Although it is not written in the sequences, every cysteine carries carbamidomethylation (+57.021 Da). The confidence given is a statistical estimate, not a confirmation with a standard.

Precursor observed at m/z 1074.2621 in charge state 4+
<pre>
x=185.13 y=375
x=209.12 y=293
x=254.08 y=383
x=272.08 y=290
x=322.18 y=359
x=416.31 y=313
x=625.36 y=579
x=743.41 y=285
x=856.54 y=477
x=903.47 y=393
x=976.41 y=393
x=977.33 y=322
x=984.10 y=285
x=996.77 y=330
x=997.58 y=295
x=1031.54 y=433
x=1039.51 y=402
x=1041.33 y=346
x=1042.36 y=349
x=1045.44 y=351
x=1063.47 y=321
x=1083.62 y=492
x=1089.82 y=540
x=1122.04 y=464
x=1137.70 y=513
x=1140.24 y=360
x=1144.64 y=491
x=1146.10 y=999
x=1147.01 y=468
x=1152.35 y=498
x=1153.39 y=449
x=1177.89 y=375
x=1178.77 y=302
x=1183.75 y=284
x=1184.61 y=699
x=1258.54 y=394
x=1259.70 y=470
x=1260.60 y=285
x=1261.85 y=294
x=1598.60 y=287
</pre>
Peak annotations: none made
Candidate sequences: unknown
Precursor neutral mass: 4293.019 Da

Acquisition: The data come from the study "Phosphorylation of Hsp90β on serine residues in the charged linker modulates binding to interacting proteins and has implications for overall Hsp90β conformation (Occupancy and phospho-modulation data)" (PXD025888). The biological material was derived from Homo sapiens. For these measurements the instrument was Orbitrap Fusion. Fragment tolerance: 0.5 m/z.